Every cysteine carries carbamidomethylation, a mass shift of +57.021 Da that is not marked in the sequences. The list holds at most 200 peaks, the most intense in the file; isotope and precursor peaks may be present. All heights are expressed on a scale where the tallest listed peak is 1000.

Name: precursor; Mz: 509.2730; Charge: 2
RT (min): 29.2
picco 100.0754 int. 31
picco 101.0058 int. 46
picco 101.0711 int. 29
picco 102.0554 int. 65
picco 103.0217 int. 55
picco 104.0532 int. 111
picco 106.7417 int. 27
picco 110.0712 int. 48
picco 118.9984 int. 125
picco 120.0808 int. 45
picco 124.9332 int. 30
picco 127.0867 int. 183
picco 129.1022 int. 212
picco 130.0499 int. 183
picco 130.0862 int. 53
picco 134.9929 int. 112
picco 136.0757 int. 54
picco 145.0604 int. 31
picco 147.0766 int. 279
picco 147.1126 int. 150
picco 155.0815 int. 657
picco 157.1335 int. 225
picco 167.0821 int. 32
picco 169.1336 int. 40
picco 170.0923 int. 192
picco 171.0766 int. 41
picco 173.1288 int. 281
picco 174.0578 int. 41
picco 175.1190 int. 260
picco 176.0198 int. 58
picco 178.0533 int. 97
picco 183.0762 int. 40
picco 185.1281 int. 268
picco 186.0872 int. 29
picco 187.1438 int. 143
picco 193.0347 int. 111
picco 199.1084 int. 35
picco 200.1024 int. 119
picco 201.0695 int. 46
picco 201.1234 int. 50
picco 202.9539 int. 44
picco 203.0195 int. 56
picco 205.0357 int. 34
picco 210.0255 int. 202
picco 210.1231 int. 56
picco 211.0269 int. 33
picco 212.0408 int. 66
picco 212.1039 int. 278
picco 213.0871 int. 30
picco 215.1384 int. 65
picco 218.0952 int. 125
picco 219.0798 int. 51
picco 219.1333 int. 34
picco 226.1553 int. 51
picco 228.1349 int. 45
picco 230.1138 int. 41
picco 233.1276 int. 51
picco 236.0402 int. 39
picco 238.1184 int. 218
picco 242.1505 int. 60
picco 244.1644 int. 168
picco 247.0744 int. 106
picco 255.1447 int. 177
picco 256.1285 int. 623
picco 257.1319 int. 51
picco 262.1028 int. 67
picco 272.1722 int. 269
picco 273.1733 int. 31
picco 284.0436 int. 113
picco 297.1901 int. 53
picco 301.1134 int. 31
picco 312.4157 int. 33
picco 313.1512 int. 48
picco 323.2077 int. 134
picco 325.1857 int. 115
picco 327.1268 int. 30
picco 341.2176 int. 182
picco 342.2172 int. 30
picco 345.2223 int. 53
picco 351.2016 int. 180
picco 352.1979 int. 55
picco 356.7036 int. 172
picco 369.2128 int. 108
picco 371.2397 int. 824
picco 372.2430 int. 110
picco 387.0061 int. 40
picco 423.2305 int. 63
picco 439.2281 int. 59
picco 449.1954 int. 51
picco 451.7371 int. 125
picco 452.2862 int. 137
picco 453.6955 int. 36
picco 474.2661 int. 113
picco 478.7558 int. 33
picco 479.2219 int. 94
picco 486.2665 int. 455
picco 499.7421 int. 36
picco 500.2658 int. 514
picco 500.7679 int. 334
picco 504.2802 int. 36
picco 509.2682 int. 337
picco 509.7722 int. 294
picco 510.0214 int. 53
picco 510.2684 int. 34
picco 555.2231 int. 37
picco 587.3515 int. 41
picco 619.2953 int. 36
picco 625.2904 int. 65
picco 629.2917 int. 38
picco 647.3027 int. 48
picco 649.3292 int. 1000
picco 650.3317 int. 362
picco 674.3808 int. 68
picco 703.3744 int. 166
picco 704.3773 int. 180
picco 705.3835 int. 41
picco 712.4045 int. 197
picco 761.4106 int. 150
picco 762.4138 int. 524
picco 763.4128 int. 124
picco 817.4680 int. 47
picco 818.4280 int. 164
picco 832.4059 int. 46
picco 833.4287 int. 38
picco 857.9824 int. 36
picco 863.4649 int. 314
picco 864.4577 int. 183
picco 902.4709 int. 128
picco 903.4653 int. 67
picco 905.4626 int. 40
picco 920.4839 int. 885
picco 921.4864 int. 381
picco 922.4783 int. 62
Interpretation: PGTLYDVPR (99%)
Molecular formula: C46H72N12O14; Calculated monoisotopic mass: 1016.5291 Da; Source protein: Breast cancer anti-estrogen resistance protein 1 (BCAR1, P56945); Position in protein: 383-391; Species: Homo sapiens; Measured neutral mass: 1016.531 Da; Residues the ladder does not order: none
Annotated peaks:
649.3292,y5
920.4839,y8
371.2397,y3
155.0815,b2
256.1285,b3
762.4138,y6
500.2658,parent-H2O^2
486.2665,y4
921.4864,y8+i
650.3317,y5+i
509.2682,parent^2
500.7679,parent-H2O^2+i
863.4649,y7
509.7722,parent^2+i
272.1722,y2
175.1190,y1
238.1184,b3-H2O
127.0867,a2
341.2176,a4
351.2016,b4-H2O
255.1447,y2-NH3
187.1438,int. TL-CO
902.4709,y8-H2O
451.7371,y8-H2O^2
763.4128,y6+i
372.2430,y3+i
369.2128,b4
215.1384,int. TL
423.2305,y7-H2O^2
136.0757,imm(Y)
257.1319,b3+i
647.3027,b6
228.1349,a3
629.2917,b6-H2O
273.1733,y2+i

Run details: The origin of the sample is Homo sapiens. Recorded for this sample: strain: HUVEC; material: endothelial cell lysate immunoprecipitate; genotype: wild-type p130Cas overexpression; treatment: VEGF; time: 10 min; extract: p130Cas IP; method: nanoLC-MS/MS Q Exactive, label-free DDA. Ion dissociation was performed by HCD.